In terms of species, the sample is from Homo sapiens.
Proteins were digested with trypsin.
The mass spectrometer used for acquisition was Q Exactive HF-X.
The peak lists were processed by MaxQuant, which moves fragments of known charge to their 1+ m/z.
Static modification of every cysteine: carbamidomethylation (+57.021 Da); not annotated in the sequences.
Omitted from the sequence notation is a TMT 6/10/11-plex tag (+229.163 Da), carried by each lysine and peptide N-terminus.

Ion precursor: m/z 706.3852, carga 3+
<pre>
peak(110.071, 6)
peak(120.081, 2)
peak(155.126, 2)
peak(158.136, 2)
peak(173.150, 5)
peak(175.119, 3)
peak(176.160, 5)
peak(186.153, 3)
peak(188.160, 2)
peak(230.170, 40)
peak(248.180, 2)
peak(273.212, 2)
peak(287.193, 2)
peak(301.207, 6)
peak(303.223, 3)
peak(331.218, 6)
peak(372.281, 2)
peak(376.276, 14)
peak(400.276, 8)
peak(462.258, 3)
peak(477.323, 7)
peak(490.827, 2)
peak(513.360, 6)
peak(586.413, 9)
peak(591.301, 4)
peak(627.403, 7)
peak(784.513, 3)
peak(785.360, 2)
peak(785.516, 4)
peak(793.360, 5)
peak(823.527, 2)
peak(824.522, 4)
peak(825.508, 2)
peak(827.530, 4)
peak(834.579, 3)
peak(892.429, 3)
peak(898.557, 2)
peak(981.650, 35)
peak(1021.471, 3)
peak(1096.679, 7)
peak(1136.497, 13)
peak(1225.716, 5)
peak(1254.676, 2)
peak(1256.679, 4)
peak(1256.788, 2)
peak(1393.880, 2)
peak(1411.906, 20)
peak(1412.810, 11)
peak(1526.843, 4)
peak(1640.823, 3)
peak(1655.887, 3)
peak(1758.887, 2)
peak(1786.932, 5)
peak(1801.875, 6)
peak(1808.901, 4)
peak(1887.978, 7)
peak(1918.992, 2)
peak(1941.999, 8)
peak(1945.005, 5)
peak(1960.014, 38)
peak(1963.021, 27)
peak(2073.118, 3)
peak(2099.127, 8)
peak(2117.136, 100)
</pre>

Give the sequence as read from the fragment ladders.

The precursor m/z of 706.3852 at charge 3+ translates to a neutral mass of 2116.134 Da.

Starting from water plus a proton (19.018), the y series reads from the C-terminus:
y1 376.276: +357.258 = K(+229.16)
y2 477.323: +101.047 = T
y3 834.579: +357.256 = K(+229.16)
y4 981.650: +147.071 = F
y5 1096.679: +115.029 = D
y6 1225.716: +129.037 = E
y? 1526.843: +301.127 = a gap that this step does not resolve
y? 1655.887: +129.044 = maybe E
y? 1786.932: +131.045 = M
End of the y ladder to MH+: 330.21 = T with the terminal +229.16

b series, read from the N-terminus, starting from a proton (1.007):
b1 331.218: +330.211 = T with the terminal +229.16
b2 462.258: +131.040 = M
b3 591.301: +129.043 = maybe E
b5 793.360: +202.059 = a gap that fits A + M, or D + S (order open)
b6 892.429: +99.069 = V
b7 1021.471: +129.042 = E
b8 1136.497: +115.026 = D
b10 1640.823: +504.326 = a gap that fits F + K(+229.16) (order open)
Delta (MH+ - H2O - last b): 458.31 = a gap that fits K(+229.16) + T (order open)

Result: TM(129.043 Da)(202.059 Da)VEDFKTK, incomplete where a mass is shown.

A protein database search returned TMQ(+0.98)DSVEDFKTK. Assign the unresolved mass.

- Q(+0.98): calculated 129.043, observed 129.043
- DS: calculated 202.059, observed 202.059
Peptide mass: 2116.133 Da (calculated).

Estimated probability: 99%
Peak identities:
* 376.276 = y1
* 477.323 = y2
* 834.579 = y3
* 981.650 = y4
* 1096.679 = y5
* 1225.716 = y6
* 1526.843 = y9
* 1655.887 = y10
* 1786.932 = y11
* 331.218 = b1
* 462.258 = b2
* 591.301 = b3
* 793.360 = b5
* 892.429 = b6
* 1021.471 = b7
* 1136.497 = b8
* 1640.823 = b10
* 303.223 = a1
* 2117.136 = precursor
* 120.081 = Imm-F
* 230.170 = cleaved tag